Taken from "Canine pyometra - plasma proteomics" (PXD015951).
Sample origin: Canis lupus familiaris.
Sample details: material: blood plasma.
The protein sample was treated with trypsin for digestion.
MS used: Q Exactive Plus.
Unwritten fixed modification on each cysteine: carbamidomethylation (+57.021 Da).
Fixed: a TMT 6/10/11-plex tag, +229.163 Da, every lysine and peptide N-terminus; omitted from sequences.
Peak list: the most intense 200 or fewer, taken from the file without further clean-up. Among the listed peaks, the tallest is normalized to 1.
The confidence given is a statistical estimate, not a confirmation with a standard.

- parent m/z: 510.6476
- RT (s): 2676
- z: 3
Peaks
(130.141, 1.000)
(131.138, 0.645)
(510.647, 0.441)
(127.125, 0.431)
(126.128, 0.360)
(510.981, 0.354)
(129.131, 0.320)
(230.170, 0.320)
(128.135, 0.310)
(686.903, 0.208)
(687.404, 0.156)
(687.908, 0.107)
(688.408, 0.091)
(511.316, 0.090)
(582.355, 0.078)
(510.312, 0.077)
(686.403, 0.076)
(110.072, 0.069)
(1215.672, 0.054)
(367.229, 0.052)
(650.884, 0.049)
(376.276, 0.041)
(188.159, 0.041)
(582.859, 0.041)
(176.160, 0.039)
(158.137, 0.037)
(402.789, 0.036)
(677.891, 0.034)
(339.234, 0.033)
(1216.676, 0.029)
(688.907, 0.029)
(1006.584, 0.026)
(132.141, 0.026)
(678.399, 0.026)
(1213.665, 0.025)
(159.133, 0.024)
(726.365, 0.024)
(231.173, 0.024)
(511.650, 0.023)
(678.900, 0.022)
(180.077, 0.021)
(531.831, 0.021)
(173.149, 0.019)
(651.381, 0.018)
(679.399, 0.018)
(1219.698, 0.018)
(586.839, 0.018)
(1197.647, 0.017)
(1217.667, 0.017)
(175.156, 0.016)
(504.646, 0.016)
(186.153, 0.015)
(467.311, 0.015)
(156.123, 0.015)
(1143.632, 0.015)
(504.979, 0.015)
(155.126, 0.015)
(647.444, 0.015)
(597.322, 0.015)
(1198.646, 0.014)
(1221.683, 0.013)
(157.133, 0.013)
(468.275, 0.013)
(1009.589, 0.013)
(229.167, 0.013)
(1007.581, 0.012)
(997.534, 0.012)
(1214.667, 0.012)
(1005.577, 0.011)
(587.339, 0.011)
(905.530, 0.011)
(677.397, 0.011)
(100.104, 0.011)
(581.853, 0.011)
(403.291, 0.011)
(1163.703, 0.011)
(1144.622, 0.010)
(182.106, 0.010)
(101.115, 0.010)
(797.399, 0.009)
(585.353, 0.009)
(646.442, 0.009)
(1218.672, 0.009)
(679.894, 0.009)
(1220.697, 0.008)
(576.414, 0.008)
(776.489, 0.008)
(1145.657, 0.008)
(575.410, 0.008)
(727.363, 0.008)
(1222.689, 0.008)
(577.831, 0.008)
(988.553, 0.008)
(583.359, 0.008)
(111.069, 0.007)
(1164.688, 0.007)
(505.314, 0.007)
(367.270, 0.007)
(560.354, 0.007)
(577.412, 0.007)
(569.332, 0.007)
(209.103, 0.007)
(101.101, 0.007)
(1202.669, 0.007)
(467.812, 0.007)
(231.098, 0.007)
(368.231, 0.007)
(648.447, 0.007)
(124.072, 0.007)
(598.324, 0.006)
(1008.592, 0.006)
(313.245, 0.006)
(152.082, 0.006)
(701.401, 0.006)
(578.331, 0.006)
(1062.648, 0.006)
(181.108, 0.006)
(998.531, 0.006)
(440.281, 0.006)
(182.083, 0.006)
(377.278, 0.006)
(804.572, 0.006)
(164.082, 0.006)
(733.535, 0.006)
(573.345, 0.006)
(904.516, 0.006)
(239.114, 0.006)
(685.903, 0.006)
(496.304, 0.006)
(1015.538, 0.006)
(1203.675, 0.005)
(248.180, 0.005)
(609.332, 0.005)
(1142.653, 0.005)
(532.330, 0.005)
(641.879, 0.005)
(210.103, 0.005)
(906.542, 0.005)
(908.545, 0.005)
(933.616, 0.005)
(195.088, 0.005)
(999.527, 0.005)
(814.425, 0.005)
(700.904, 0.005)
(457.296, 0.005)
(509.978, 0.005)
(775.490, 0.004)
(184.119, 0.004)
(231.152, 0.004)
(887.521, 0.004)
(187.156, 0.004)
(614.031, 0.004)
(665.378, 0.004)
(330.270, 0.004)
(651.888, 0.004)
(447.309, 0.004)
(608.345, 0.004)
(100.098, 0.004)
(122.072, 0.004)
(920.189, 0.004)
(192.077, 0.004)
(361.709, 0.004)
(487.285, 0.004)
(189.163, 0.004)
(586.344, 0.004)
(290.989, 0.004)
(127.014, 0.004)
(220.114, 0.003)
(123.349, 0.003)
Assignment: HTEEAKK (firm, 99%)
Modified residues: only the fixed ones | Formula: C59[13C]12H119N14[15N]3O19 | Calculated monoisotopic mass: 1528.9182 Da | Error: +1.8 ppm | Bonds covered: 6 of 6 | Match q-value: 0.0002 | Observed mass: 1528.921 Da
Peaks accounted for:
- 110.07: imm. H
- 126.13: reporter ion
- 127.13: reporter ion
- 128.14: reporter ion
- 129.13: reporter ion
- 130.14: reporter ion
- 131.14: reporter ion
- 132.14: reporter ion isotope
- 184.12: b1++
- 230.17: tag ion
- 231.17: tag ion isotope
- 339.23: a1+
- 367.23: b1+
- 367.27: y2++
- 368.23: b1+ isotope
- 376.28: y1+
- 377.28: y1+ isotope
- 402.79: y3++
- 403.29: y3++ isotope
- 440.28: a2+
- 467.31: y4++
- 467.81: y4++ isotope
- 468.28: b2+
- 504.65: prec-H2O+++
- 504.98: prec-H2O+++ isotope
- 505.31: prec-H2O+++ 2nd isotope
- 510.65: prec+++
- 510.98: prec+++ isotope
- 511.32: prec+++ 2nd isotope
- 511.65: prec+++ 3rd isotope
- 531.83: y5++
- 532.33: y5++ isotope
- 569.33: a3+
- 573.35: y6-H2O++
- 577.83: b6++
- 578.33: b6++ isotope
- 582.36: y6++
- 582.86: y6++ isotope
- 583.36: y6++ 2nd isotope
- 597.32: b3+
- 598.32: b3+ isotope
- 726.37: b4+
- 727.36: b4+ isotope
- 733.54: y2+
- 797.40: b5+
- 804.57: y3+
- 933.62: y4+
- 1062.65: y5+
- 1163.70: y6+